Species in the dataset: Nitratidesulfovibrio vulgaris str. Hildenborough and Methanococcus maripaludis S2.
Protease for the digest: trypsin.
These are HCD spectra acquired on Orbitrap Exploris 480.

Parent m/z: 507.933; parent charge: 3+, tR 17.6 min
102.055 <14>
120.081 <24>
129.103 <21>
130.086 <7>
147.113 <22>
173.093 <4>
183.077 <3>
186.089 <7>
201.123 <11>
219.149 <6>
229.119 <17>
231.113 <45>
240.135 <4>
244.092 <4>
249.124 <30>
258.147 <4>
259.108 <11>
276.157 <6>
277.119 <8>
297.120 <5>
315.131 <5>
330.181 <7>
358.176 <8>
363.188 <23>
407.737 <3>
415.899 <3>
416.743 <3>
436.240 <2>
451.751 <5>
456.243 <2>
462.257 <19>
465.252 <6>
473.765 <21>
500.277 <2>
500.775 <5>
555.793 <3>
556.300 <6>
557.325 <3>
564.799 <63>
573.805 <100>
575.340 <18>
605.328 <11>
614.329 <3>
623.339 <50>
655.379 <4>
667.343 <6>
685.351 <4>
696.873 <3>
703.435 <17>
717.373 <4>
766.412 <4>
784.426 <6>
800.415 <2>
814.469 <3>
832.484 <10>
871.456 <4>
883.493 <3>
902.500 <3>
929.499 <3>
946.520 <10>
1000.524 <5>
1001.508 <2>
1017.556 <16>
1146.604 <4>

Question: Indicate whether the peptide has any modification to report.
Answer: The answer is no.

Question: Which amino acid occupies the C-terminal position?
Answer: K, lysine.

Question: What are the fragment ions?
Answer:
573.805,y10++
564.799,y10-H2O++
623.339,y11++
249.124,a2
120.081,immonium F
363.188,y3
147.113,y1
129.103,y1-H2O
473.765,y8++
462.257,y4
575.340,y5
229.119,internal VE
703.435,y6
1017.556,y9
102.055,a1
201.123,internal VE-CO
259.108,b2-H2O
946.520,y8
832.484,y7
277.119,b2
358.176,b3-H2O
130.086,y1-NH3
186.089,internal AN
276.157,y2
465.252,y8-NH3++
297.120,internal EAN-H2O
500.775,y9-NH3++
1000.524,y9-NH3
315.131,internal EAN
258.147,y2-H2O
1146.604,y10
173.093,y3-H2O++
244.092,internal NE
557.325,y5-H2O
929.499,y8-NH3
814.469,y7-H2O
416.743,y7++
614.329,y11-H2O++
696.873,y12++
407.737,y7-H2O++
500.277,y9-H2O++

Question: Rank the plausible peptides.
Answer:
1. EFVEANEKIVSEK: secure, 99%

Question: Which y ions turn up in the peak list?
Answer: y1, y2, y3, y4, y5, y6, y7, y8, y9, y10, y11 and y12.